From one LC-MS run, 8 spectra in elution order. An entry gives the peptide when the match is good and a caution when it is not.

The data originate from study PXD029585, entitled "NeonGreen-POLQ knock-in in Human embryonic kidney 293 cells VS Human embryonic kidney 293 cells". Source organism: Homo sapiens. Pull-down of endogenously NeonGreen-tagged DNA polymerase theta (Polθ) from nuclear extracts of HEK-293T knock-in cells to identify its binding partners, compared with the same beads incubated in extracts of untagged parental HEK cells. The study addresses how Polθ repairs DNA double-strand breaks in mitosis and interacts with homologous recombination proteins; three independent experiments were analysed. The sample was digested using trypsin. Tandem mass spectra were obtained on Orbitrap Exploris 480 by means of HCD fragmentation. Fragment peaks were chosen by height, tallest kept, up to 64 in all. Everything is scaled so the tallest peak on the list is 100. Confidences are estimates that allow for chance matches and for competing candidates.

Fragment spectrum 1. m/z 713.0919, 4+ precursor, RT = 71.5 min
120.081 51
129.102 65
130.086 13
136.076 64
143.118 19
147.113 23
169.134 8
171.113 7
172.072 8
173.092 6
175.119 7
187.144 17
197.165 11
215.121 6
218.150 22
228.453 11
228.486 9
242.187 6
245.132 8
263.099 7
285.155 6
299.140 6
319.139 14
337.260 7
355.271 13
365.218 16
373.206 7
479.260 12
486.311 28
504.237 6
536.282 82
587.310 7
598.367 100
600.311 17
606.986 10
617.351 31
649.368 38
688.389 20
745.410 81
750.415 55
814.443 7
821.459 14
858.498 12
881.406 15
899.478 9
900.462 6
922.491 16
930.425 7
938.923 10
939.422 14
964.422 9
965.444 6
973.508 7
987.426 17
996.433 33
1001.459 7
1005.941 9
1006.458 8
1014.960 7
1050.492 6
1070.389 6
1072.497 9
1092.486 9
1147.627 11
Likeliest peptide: KLLMM[Oxidation]AGID[Dehydrated]DCYTSARGCTATLGNFAK (unlikely) / KLLMM[Oxidation]AGIDD[Dehydrated]CYTSARGCTATLGNFAK (unlikely) / KLLMM[Oxidation]AGIDDCYT[Dehydrated]SARGCTATLGNFAK (unlikely) / KLLMM[Oxidation]AGIDDCYTS[Dehydrated]ARGCTATLGNFAK (unlikely)
The peaks do not settle the modification site.
Annotated peaks under the best match:
120.081 51 immonium F
129.102 65 y(1)-H2O
130.086 13 y(1)-NH3
136.076 64 immonium Y
143.118 19 int. GI-CO
147.113 23 y(1)
169.134 8 b(3)-H2O 2+
171.113 7 int. GI
172.072 8 int. GN
173.092 6 int. TA
175.119 7 ?
187.144 17 ?
197.165 11 ?
215.121 6 ?
218.150 22 y(2)
228.453 11 ?
228.486 9 ?
242.187 6 b(2)
245.132 8 int. LM
263.099 7 ?
285.155 6 int. LGN
299.140 6 ?
319.139 14 int. GNF
337.260 7 b(3)-H2O
355.271 13 b(3)
365.218 16 y(3)
373.206 7 ?
479.260 12 y(4)
486.311 28 b(4)
504.237 6 ?
536.282 82 y(5)
587.310 7 ?
598.367 100 ?
600.311 17 ?
606.986 10 ?
617.351 31 ?
649.368 38 y(6)
688.389 20 ?
745.410 81 ?
750.415 55 y(7)
814.443 7 ?
821.459 14 y(8)
858.498 12 ?
881.406 15 ?
899.478 9 ?
900.462 6 ?
922.491 16 y(9)
930.425 7 ?
938.923 10 ?
939.422 14 ?
964.422 9 b(18) 2+
965.444 6 ?
973.508 7 ?
987.426 17 ?
996.433 33 ?
1001.459 7 ?
1005.941 9 b(19)-H2O 2+
1006.458 8 ?
1014.960 7 b(19) 2+
1050.492 6 ?
1070.389 6 ?
1072.497 9 ?
1092.486 9 b(21)-NH3 2+
1147.627 11 ?

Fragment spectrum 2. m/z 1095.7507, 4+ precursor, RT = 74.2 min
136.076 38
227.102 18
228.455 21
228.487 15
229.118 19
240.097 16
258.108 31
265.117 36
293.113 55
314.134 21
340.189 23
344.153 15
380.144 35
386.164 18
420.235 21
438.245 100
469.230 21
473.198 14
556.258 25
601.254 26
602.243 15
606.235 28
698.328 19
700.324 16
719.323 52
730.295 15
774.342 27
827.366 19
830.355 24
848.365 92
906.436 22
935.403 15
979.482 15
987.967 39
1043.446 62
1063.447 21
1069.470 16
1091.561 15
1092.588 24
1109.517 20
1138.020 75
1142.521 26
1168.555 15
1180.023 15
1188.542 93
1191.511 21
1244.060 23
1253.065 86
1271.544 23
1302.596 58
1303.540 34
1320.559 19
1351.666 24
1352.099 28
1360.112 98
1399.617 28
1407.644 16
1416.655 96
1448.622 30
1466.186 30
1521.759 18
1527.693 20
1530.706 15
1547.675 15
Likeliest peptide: YESPELESQQEQVLDVETGNEYGNLKQEVSEEMEPHGK with an M+1 precursor (confident)
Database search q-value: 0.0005
Annotated peaks:
136.076 38 immonium Y
227.102 18 int. PE
228.455 21 ?
228.487 15 ?
229.118 19 int. LD
240.097 16 int. QE-H2O
258.108 31 int. QE
265.117 36 a(2)
293.113 55 b(2)
314.134 21 int. ESP
340.189 23 int. PEL
344.153 15 ?
380.144 35 b(3)
386.164 18 int. QQE
420.235 21 y(4)-H2O
438.245 100 y(4)
469.230 21 int. PELE
473.198 14 int. ESQQ
556.258 25 int. PELES
601.254 26 ?
602.243 15 ?
606.235 28 b(5)
698.328 19 y(6)
700.324 16 ?
719.323 52 b(6)
730.295 15 ?
774.342 27 ?
827.366 19 y(7)
830.355 24 b(7)-H2O
848.365 92 b(7)
906.436 22 y(16) 2+
935.403 15 b(8)
979.482 15 ?
987.967 39 y(17) 2+
1043.446 62 y(9)
1063.447 21 b(9)
1069.470 16 ?
1091.561 15 ?
1092.588 24 ?
1109.517 20 y(19) 2+
1138.020 75 y(20) 2+
1142.521 26 y(10)
1168.555 15 ?
1180.023 15 y(21)-NH3 2+
1188.542 93 y(21) 2+
1191.511 21 b(10)
1244.060 23 y(22)-H2O 2+
1253.065 86 y(22) 2+
1271.544 23 y(11)
1302.596 58 y(23) 2+
1303.540 34 b(11)-NH3
1320.559 19 b(11)
1351.666 24 ?
1352.099 28 ?
1360.112 98 y(24) 2+
1399.617 28 y(12)
1407.644 16 y(25)-H2O 2+
1416.655 96 y(25) 2+
1448.622 30 b(12)
1466.186 30 y(26) 2+
1521.759 18 ?
1527.693 20 y(13)
1530.706 15 ?
1547.675 15 b(13)

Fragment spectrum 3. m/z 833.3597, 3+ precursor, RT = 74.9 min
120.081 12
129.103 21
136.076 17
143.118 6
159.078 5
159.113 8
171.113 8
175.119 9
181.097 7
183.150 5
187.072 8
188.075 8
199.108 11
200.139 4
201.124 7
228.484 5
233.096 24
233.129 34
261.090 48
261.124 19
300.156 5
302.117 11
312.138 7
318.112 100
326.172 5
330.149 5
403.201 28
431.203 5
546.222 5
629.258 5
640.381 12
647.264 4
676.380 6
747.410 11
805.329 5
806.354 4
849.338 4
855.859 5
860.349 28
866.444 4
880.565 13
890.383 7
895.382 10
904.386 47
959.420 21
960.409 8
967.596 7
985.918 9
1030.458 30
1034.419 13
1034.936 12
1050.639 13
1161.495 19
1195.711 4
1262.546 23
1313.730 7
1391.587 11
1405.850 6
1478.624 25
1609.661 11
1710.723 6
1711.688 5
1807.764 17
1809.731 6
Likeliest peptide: MEGLPYPTMSETM[Oxidation]AVCS[Dehydrated]HLGSCR (possible) / MEGLPYPTMSETM[Oxidation]AVCSHLGS[Dehydrated]CR (possible)
The peaks do not settle the modification site.
Annotated peaks under the best match:
120.081 12 ?
129.103 21 ?
136.076 17 immonium Y
143.118 6 int. GL-CO
159.078 5 int. EG-CO
159.113 8 ?
171.113 8 int. GL
175.119 9 y(1)
181.097 7 int. PT-H2O
183.150 5 ?
187.072 8 int. EG
188.075 8 ?
199.108 11 int. PT
200.139 4 ?
201.124 7 ?
228.484 5 ?
233.096 24 a(2)
233.129 34 int. PY-CO
261.090 48 b(2)
261.124 19 int. PY
300.156 5 int. EGL
302.117 11 ?
312.138 7 int. PTM-H2O
318.112 100 b(3)
326.172 5 ?
330.149 5 int. PTM
403.201 28 ?
431.203 5 ?
546.222 5 int. PTMSE
629.258 5 ?
640.381 12 ?
647.264 4 ?
676.380 6 ?
747.410 11 ?
805.329 5 y(15) 2+
806.354 4 ?
849.338 4 ?
855.859 5 y(16) 2+
860.349 28 ?
866.444 4 ?
880.565 13 ?
890.383 7 ?
895.382 10 y(17)-H2O 2+
904.386 47 y(17) 2+
959.420 21 ?
960.409 8 ?
967.596 7 ?
985.918 9 y(18) 2+
1030.458 30 ?
1034.419 13 ?
1034.936 12 ?
1050.639 13 ?
1161.495 19 y(11)
1195.711 4 ?
1262.546 23 y(12)
1313.730 7 ?
1391.587 11 y(13)
1405.850 6 ?
1478.624 25 y(14)
1609.661 11 y(15)
1710.723 6 y(16)
1711.688 5 ?
1807.764 17 y(17)
1809.731 6 ?

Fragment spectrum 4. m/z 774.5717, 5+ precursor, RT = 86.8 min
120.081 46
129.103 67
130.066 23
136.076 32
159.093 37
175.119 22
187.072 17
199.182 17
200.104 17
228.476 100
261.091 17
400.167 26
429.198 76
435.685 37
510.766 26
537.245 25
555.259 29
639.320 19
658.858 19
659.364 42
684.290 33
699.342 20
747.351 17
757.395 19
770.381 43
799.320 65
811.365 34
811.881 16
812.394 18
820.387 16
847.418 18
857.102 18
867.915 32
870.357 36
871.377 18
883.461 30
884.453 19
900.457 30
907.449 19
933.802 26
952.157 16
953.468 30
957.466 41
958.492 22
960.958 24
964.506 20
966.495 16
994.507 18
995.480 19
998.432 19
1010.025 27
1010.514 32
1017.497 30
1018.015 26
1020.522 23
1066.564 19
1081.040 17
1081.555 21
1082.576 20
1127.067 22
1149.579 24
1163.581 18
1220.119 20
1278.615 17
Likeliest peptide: SGHSSVEDAQATMELYKLVEVEWEEHLARNPPTD with an M+1 precursor (probable)
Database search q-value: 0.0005
Annotated peaks:
120.081 46 ?
129.103 67 ?
130.066 23 ?
136.076 32 immonium Y
159.093 37 immonium W
175.119 22 ?
187.072 17 int. DA
199.182 17 ?
200.104 17 int. AQ
228.476 100 ?
261.091 17 int. ME
400.167 26 b(8) 2+
429.198 76 y(4)
435.685 37 b(9) 2+
510.766 26 y(9) 2+
537.245 25 b(6)-H2O
555.259 29 b(6)
639.320 19 ?
658.858 19 ?
659.364 42 ?
684.290 33 b(7)
699.342 20 y(6)
747.351 17 ?
757.395 19 ?
770.381 43 y(7)
799.320 65 b(8)
811.365 34 ?
811.881 16 ?
812.394 18 ?
820.387 16 ?
847.418 18 ?
857.102 18 ?
867.915 32 ?
870.357 36 b(9)
871.377 18 ?
883.461 30 y(8)
884.453 19 ?
900.457 30 ?
907.449 19 ?
933.802 26 y(23) 3+
952.157 16 ?
953.468 30 ?
957.466 41 y(24) 3+
958.492 22 ?
960.958 24 y(16) 2+
964.506 20 ?
966.495 16 ?
994.507 18 ?
995.480 19 ?
998.432 19 b(10)
1010.025 27 ?
1010.514 32 ?
1017.497 30 y(17) 2+
1018.015 26 ?
1020.522 23 y(9)
1066.564 19 ?
1081.040 17 ?
1081.555 21 y(18) 2+
1082.576 20 ?
1127.067 22 ?
1149.579 24 y(10)
1163.581 18 ?
1220.119 20 ?
1278.615 17 y(11)

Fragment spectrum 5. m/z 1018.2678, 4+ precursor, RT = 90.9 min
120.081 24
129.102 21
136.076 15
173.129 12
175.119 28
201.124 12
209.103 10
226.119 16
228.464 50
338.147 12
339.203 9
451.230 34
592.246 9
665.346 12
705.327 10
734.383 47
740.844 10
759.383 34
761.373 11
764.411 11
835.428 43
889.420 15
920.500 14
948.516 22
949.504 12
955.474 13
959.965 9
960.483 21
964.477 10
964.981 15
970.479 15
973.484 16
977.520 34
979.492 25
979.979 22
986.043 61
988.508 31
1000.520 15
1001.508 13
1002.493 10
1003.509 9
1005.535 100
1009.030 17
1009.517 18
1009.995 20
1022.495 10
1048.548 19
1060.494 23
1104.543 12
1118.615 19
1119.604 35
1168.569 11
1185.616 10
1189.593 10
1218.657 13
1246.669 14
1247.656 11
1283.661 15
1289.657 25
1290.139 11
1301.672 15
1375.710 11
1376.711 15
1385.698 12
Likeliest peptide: HAELPPNPCTPDTFKSPLNFSTVTVEQLGITPESFVR with an M+1 precursor (probable)
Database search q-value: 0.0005
Annotated peaks:
120.081 24 immonium F
129.102 21 ?
136.076 15 ?
173.129 12 int. TV-CO
175.119 28 y(1)
201.124 12 int. TV
209.103 10 b(2)
226.119 16 b(4) 2+
228.464 50 ?
338.147 12 b(3)
339.203 9 ?
451.230 34 b(4)
592.246 9 ?
665.346 12 ?
705.327 10 ?
734.383 47 y(6)
740.844 10 ?
759.383 34 b(7)
761.373 11 ?
764.411 11 ?
835.428 43 y(7)
889.420 15 ?
920.500 14 ?
948.516 22 y(8)
949.504 12 ?
955.474 13 ?
959.965 9 ?
960.483 21 ?
964.477 10 b(18)-H2O 2+
964.981 15 b(18)-H2O 2+ iso1
970.479 15 ?
973.484 16 b(18) 2+
977.520 34 ?
979.492 25 ?
979.979 22 ?
986.043 61 ?
988.508 31 y(9)-NH3
1000.520 15 ?
1001.508 13 ?
1002.493 10 ?
1003.509 9 ?
1005.535 100 y(9)
1009.030 17 ?
1009.517 18 ?
1009.995 20 ?
1022.495 10 ?
1048.548 19 ?
1060.494 23 b(10)
1104.543 12 ?
1118.615 19 y(10)
1119.604 35 ?
1168.569 11 ?
1185.616 10 ?
1189.593 10 ?
1218.657 13 ?
1246.669 14 y(11)
1247.656 11 ?
1283.661 15 ?
1289.657 25 ?
1290.139 11 ?
1301.672 15 ?
1375.710 11 y(12)
1376.711 15 y(12) iso1
1385.698 12 ?

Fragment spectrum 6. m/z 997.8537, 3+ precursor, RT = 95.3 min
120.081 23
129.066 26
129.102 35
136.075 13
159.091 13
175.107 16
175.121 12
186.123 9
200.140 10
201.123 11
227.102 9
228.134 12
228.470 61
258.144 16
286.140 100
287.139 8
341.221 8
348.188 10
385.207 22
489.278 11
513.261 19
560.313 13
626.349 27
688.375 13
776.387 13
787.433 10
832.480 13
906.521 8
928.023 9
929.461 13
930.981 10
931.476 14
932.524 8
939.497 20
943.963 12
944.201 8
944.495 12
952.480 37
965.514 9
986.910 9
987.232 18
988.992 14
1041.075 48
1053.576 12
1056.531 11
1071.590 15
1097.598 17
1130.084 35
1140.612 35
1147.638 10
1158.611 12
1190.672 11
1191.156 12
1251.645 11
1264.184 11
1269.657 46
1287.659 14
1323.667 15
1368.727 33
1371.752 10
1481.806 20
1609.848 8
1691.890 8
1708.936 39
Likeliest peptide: LSSASTGKPPLSVEDDFEKLIWEISGGK with an M+1 precursor (possible)
Annotated peaks:
120.081 23 immonium F
129.066 26 ?
129.102 35 y(1)-H2O
136.075 13 ?
159.091 13 immonium W
175.107 16 ?
175.121 12 ?
186.123 9 y(2)-H2O
200.140 10 ?
201.123 11 b(2)
227.102 9 ?
228.134 12 ?
228.470 61 ?
258.144 16 ?
286.140 100 ?
287.139 8 ?
341.221 8 ?
348.188 10 y(4)
385.207 22 ?
489.278 11 ?
513.261 19 ?
560.313 13 ?
626.349 27 ?
688.375 13 ?
776.387 13 y(7)
787.433 10 ?
832.480 13 ?
906.521 8 ?
928.023 9 ?
929.461 13 ?
930.981 10 ?
931.476 14 ?
932.524 8 ?
939.497 20 ?
943.963 12 ?
944.201 8 ?
944.495 12 ?
952.480 37 ?
965.514 9 ?
986.910 9 ?
987.232 18 ?
988.992 14 ?
1041.075 48 ?
1053.576 12 ?
1056.531 11 ?
1071.590 15 ?
1097.598 17 ?
1130.084 35 y(20) 2+
1140.612 35 ?
1147.638 10 ?
1158.611 12 ?
1190.672 11 ?
1191.156 12 ?
1251.645 11 ?
1264.184 11 ?
1269.657 46 ?
1287.659 14 ?
1323.667 15 ?
1368.727 33 ?
1371.752 10 ?
1481.806 20 ?
1609.848 8 ?
1691.890 8 ?
1708.936 39 ?

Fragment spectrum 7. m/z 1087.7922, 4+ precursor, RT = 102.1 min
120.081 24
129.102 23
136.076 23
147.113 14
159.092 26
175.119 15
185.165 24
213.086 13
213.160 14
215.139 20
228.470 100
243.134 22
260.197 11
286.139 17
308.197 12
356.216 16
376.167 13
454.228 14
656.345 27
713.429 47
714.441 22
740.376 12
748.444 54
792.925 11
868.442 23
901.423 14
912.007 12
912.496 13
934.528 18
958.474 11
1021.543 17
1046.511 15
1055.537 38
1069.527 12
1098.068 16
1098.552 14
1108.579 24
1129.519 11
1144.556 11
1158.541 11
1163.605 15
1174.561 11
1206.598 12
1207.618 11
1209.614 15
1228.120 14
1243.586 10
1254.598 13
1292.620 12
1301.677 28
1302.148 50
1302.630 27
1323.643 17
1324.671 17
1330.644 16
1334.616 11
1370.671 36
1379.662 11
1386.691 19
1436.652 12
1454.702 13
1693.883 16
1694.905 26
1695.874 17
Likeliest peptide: LVDSPDIQPVGTCEKEGDLLQPPLGYQMNTSSWPMFLLK with an M+1 precursor (probable)
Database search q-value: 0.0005
Annotated peaks:
120.081 24 immonium F
129.102 23 y(1)-H2O
136.076 23 immonium Y
147.113 14 y(1)
159.092 26 immonium W
175.119 15 ?
185.165 24 a(2)
213.086 13 ?
213.160 14 b(2)
215.139 20 ?
228.470 100 ?
243.134 22 ?
260.197 11 y(2)
286.139 17 int. GDL
308.197 12 int. PPL
356.216 16 ?
376.167 13 int. PMF
454.228 14 int. PDIQ
656.345 27 int. PPLGYQ
713.429 47 ?
714.441 22 ?
740.376 12 b(7)
748.444 54 y(6)
792.925 11 ?
868.442 23 b(8)
901.423 14 ?
912.007 12 ?
912.496 13 ?
934.528 18 y(7)
958.474 11 y(16) 2+
1021.543 17 y(8)
1046.511 15 b(20)-H2O 2+
1055.537 38 b(20) 2+
1069.527 12 ?
1098.068 16 ?
1098.552 14 ?
1108.579 24 y(9)
1129.519 11 ?
1144.556 11 ?
1158.541 11 ?
1163.605 15 ?
1174.561 11 ?
1206.598 12 ?
1207.618 11 b(23)-H2O 2+
1209.614 15 y(10)
1228.120 14 ?
1243.586 10 ?
1254.598 13 ?
1292.620 12 ?
1301.677 28 b(25) 2+
1302.148 50 ?
1302.630 27 ?
1323.643 17 ?
1324.671 17 ?
1330.644 16 ?
1334.616 11 ?
1370.671 36 ?
1379.662 11 ?
1386.691 19 ?
1436.652 12 b(14)-H2O
1454.702 13 b(14)
1693.883 16 ?
1694.905 26 ?
1695.874 17 ?

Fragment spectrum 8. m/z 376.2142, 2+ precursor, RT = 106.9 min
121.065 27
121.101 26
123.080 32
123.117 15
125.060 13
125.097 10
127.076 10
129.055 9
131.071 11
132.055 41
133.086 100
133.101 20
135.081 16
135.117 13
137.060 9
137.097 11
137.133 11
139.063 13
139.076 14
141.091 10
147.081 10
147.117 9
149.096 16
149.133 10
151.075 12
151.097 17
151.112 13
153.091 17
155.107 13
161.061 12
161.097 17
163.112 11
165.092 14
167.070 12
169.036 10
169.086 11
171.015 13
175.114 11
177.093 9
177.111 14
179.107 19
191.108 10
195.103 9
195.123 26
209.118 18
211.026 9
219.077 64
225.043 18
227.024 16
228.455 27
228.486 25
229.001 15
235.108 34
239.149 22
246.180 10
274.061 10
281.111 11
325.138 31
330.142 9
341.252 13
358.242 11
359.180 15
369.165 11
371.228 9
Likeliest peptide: none found